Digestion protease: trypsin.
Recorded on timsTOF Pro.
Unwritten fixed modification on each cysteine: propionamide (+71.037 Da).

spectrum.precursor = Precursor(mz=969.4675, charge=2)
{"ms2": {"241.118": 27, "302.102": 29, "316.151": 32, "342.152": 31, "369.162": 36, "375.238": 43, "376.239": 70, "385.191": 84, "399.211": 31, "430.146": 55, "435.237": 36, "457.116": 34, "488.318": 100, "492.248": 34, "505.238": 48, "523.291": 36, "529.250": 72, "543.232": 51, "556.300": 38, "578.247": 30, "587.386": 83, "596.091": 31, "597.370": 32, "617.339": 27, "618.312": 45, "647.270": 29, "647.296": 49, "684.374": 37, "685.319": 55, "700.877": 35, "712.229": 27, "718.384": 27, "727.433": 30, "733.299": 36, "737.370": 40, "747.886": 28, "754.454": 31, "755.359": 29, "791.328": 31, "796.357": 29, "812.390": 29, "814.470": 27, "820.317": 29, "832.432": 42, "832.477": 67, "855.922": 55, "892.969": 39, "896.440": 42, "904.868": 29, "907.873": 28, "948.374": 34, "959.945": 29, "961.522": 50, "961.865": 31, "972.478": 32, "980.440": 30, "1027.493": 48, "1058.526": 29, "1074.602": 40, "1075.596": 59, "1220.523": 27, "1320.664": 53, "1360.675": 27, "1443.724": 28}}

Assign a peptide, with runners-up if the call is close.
{"EVSFDGNDLENMVLSLR": "99%"}

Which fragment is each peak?
316.15,b3
375.24,y3
488.32,y4
578.25,b5
587.39,y5
814.47,y7-H2O
832.48,y7
896.44,y16-NH3++
961.52,y8
1074.60,y9
1220.52,b11
1360.68,y12

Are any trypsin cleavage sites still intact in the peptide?
Missed sites: 0.

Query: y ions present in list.
y3, y4, y5, y7, y8, y9 and y12.

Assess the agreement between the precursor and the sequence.
Theory gives m/z 969.4673; the error is then +0.2 ppm.

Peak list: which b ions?
b3, b5 and b11.